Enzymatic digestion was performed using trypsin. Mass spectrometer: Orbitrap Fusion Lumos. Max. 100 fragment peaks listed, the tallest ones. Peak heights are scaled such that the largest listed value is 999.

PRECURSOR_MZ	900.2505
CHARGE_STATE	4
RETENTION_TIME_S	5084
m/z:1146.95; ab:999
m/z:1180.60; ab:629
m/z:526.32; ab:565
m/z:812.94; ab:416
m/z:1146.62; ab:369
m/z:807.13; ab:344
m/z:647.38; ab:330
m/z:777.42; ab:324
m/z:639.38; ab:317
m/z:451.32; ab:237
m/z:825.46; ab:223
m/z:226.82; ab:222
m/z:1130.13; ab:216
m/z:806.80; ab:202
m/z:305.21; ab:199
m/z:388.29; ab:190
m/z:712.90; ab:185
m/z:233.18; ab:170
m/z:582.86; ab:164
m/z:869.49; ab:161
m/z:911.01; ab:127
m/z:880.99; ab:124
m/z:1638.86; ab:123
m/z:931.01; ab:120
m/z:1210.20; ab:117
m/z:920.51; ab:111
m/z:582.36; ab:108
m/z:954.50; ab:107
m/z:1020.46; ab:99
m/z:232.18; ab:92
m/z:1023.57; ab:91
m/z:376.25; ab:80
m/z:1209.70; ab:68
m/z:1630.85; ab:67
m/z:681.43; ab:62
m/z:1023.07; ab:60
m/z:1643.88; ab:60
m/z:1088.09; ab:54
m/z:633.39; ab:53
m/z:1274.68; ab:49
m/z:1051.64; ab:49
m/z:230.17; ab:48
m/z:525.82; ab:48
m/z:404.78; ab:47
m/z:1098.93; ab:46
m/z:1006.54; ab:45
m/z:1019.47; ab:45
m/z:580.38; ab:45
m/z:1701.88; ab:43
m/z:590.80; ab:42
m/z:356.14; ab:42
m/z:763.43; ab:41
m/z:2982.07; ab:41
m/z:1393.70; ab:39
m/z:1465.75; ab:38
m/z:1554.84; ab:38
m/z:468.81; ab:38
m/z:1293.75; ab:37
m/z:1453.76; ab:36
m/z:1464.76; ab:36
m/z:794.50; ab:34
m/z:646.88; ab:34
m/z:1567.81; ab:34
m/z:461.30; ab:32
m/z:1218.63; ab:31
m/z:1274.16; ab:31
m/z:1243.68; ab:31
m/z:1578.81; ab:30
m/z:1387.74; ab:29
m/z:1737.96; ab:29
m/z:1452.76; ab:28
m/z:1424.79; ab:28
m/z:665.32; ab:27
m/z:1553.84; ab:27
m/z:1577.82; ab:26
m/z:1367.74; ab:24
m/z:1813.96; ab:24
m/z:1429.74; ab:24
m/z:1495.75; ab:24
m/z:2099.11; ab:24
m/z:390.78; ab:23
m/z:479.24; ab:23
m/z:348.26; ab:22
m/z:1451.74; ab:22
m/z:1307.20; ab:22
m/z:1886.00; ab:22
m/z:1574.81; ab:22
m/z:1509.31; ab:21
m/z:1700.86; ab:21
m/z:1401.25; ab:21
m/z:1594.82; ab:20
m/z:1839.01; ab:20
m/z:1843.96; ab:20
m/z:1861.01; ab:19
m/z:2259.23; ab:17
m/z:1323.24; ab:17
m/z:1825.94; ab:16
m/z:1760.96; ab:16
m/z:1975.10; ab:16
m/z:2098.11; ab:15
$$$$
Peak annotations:
* 305.21 = intact tag
* 348.26 = a1
* 356.14 = internal PEE
* 376.25 = b1
* 404.78 = b2++
* 451.32 = y1
* 468.81 = b3++
* 526.32 = b4++
* 580.38 = internal FK(tmtpro)
* 582.36 = y2
* 582.86 = b5++
* 590.80 = y7++
* 639.38 = y3
* 647.38 = b6++
* 681.43 = internal TFK(tmtpro)
* 712.90 = b7++
* 777.42 = b8++
* 806.80 = b13+++
* 807.13 = b13+++ M+1
* 812.94 = b9++
* 825.46 = y4
* 869.49 = b10++
* 911.01 = b11-H2O++
* 931.01 = y10++
* 954.50 = y5
* 1023.07 = y12++
* 1023.57 = y12++ M+1
* 1051.64 = b4
* 1180.60 = y7
* 1209.70 = b13++
* 1210.20 = b13++ M+1
* 1274.16 = y16++
* 1424.79 = b7
* 1553.84 = b8
* 1554.84 = b8 M+1
* 1737.96 = b10
* 1839.01 = b11
* 1861.01 = y10
First choice: (tmtpro)-AK(tmtpro)QDLEMEALTFK(tmtpro)PEEWGMK(tmtpro)
ID confidence: almost certain
Runners-up: none close
Monoisotopic mass: 3596.9729 Da
Mass error: +0.0 ppm
Share of listed intensity explained: 57%
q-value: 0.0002
Measured neutral mass: 3596.973 Da
Residues the ladder does not order: F12-K13, P14-E15